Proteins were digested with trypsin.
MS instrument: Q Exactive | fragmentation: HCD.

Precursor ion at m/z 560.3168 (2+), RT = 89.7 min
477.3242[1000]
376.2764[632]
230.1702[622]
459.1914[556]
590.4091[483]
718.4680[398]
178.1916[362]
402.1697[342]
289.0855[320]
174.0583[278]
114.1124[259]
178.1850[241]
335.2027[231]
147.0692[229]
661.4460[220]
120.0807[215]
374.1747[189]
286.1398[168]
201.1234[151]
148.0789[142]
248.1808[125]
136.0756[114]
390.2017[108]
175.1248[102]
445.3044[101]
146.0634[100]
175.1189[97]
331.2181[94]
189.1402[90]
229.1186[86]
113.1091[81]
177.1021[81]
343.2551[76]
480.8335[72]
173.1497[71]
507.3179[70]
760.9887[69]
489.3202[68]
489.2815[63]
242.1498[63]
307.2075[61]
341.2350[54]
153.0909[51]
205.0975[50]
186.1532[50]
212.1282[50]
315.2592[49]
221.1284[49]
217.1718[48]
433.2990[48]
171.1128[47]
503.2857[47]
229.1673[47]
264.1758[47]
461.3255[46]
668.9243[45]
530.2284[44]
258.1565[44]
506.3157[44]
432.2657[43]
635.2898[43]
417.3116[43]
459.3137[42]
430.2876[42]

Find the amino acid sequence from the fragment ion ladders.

Precursor m/z 560.3168, charge 2+, neutral mass 1118.619 Da.

y ions: C-terminus first, starting mass water plus a proton (19.018):
y1 376.2764: +357.2586 = K(+229.16)
y2 477.3242: +101.0478 = T
y3 590.4091: +113.0849 = L/I
y4 661.4460: +71.0369 = A
y5 718.4680: +57.0220 = G
MH+ exceeds the last y ion by 401.16, corresponding to an unassigned stretch

b series, read from the N-terminus, beginning at a proton (1.007):
b1 174.0583: +173.0510 = M with the terminal +42.01
b2 289.0855: +115.0272 = D
b3 402.1697: +113.0842 = L/I
b4 459.1914: +57.0217 = G
b5 530.2284: +71.0370 = A
Delta (MH+ - H2O - last b): 571.39 = an unassigned stretch

Peptide: [+42.0106]-MDLGAITK[+229.1629] | calculated mass: 1118.621 Da. The steps do not tell L from I, so the letters chosen there are not shown by the ladders.

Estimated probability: 0.99
Peak labels: 477.3242 is y2; 376.2764 is y1; 230.1702 is tag ion; 459.1914 is b4; 590.4091 is y3; 718.4680 is y5; 402.1697 is b3; 289.0855 is b2; 174.0583 is b1; 661.4460 is y4; 374.1747 is a3; 286.1398 is int. DLG; 201.1234 is int. DL-CO; 146.0634 is a1; 229.1186 is int. DL; 242.1498 is int. LGA; 171.1128 is int. LG; 530.2284 is b5; 459.3137 is y2-H2O